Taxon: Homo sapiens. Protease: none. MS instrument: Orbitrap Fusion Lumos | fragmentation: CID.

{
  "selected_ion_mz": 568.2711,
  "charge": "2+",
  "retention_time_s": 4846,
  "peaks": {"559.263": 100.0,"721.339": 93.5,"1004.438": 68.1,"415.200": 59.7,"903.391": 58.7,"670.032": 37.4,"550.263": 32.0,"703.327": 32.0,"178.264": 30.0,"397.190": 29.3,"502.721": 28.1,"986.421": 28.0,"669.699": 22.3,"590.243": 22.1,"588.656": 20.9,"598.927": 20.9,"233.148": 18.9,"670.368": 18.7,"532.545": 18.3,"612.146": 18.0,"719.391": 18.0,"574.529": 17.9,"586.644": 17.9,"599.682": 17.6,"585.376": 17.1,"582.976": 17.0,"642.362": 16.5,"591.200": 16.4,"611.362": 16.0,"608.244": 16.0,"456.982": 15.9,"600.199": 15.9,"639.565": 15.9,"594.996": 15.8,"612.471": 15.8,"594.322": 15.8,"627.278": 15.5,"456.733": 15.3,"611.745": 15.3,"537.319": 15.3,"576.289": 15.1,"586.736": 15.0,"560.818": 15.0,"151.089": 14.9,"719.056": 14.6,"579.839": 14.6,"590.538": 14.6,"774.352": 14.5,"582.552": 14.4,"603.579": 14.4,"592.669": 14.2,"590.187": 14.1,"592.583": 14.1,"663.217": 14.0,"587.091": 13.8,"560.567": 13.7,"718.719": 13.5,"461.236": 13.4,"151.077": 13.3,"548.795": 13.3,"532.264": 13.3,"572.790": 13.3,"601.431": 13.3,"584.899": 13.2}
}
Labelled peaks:
233.15  y2 +TL
721.34  y6
415.20  b4
627.28  b6 +PD
774.35  b7 +F
903.39  b8 +E
1004.44  b9 +T
703.33  y6-H2O
397.19  b4-H2O
986.42  b9-H2O
559.26  parent-H2O²⁺
590.24  int. PDFET
Hits:
  MPSVPDFETL	firm
Monoisotopic mass: 1134.5267 Da | Bond coverage: 5 of 9 | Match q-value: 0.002 | Species: Homo sapiens